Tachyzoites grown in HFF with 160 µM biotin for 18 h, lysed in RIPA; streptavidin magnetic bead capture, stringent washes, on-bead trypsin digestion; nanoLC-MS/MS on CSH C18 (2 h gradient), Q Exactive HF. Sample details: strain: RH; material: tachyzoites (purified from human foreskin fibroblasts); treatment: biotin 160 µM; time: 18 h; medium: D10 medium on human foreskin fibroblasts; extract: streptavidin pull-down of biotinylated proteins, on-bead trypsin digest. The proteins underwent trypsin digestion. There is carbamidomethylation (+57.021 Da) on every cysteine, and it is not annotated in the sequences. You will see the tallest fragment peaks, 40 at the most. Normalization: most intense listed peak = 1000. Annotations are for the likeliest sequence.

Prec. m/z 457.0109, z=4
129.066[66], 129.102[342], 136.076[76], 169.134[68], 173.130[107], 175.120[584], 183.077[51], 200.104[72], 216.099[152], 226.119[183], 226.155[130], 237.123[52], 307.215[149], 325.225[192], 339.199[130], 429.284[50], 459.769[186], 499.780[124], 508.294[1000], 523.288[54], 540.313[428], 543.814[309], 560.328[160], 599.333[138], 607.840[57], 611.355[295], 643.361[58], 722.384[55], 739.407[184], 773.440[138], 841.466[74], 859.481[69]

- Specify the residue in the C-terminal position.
  Residue: arginine (R).

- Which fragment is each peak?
    175.120 y1
  200.104 int(QA)
  216.099 int(SQ)
  226.119 int(PQ)
  226.155 b2
  307.215 b3-H2O
  325.225 b3
  339.199 y8+++
  459.769 y7++
  499.780 y8-NH3++
  508.294 y8++
  523.288 b5-NH3
  540.313 b5
  543.814 y9++
  560.328 y4-NH3
  599.333 y10-NH3++
  607.840 y10++
  611.355 b6
  643.361 y11++
  722.384 b7-NH3
  739.407 b7
  773.440 y6-NH3

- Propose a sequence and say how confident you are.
  KPVSQAQAPQNVFVRR (confidence 99%)